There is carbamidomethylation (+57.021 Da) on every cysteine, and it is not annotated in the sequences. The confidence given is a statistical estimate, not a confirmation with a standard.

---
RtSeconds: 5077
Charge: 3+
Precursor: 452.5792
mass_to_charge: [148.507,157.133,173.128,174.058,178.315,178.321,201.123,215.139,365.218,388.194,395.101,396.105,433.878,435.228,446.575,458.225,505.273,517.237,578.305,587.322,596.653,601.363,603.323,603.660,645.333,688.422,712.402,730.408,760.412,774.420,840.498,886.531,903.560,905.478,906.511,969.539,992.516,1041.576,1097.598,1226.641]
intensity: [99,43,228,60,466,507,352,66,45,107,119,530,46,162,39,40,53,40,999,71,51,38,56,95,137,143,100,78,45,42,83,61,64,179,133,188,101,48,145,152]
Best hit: SLFSFIKEAGEK, 50% / SIFSFIKEAGEK, 50%
Mass alone cannot separate the I and L versions.
Precursor neutral mass: 1354.716 Da
Peak identities, assuming the first: y10^2+ at 578.305, b2 at 201.123, a2 at 173.128, c8 at 969.539, z8 at 905.478, b4 at 435.228, c11 at 1226.641, c10 at 1097.598, z6 at 645.333, z4 at 388.194, z9 at 992.516, c6 at 712.402, c7 at 840.498, c3 at 365.218, z5 at 517.237, p-18^3+ at 446.575

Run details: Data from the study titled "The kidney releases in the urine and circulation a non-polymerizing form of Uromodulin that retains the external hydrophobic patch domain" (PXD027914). Conditions of this sample: organism: Homo sapiens; method: Orbitrap Fusion Lumos, trypsin digest, EThcD. Digestion of the proteins employed trypsin. Fragmentation type: EThcD.